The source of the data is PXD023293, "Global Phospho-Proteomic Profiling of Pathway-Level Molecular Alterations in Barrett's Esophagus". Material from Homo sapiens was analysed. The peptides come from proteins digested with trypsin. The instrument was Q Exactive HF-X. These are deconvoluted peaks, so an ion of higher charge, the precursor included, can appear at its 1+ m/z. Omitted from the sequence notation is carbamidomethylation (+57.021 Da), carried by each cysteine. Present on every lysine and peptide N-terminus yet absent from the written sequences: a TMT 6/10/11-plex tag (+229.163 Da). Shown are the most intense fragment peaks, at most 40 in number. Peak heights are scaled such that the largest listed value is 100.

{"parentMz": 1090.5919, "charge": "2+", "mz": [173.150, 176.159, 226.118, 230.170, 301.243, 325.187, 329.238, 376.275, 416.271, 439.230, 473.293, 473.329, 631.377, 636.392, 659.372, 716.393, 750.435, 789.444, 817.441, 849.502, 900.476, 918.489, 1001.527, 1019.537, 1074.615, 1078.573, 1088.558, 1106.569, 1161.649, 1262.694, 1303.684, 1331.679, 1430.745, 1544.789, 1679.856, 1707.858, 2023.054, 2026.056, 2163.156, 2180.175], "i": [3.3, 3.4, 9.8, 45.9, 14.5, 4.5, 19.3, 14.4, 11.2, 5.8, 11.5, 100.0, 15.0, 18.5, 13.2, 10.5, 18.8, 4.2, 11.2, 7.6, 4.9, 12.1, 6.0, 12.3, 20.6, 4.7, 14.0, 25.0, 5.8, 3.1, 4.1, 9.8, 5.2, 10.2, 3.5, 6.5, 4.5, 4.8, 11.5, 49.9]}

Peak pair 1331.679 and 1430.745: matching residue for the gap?
The separation is 99.066, consistent with valine (V) at residue mass 99.068.

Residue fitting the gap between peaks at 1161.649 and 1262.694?
The residue mass of threonine (T) is 101.048, which matches the gap of 101.045.

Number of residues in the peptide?
It has 16 residues.

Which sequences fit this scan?
1. VSGWGTTTSPQVNYPK - 0.99

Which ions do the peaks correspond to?
int(PQ) at 226.12, intact tag at 230.17, a1 at 301.24, int(PQV) at 325.19, b1 at 329.24, y1 at 376.28, b2 at 416.27, int(PQVN) at 439.23, b3 at 473.29, y2 at 473.33, a4 at 631.38, y3 at 636.39, b4 at 659.37, b5 at 716.39, y4 at 750.44, a6 at 789.44, b6 at 817.44, y5 at 849.50, b7-H2O at 900.48, b7 at 918.49, b8-H2O at 1001.53, b8 at 1019.54, y7 at 1074.62, a9 at 1078.57, b9-H2O at 1088.56, b9 at 1106.57, y8 at 1161.65, y9 at 1262.69, a11 at 1303.68, b11 at 1331.68, b12 at 1430.75, b13 at 1544.79, a14 at 1679.86, b14 at 1707.86, parent at 2180.18

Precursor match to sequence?
Calculated m/z: 1090.5912; error: +0.6 ppm.

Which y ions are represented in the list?
y1, y2, y3, y4, y5, y7, y8 and y9.

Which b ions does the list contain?
b1, b2, b3, b4, b5, b6, b7, b8, b9, b11, b12, b13 and b14.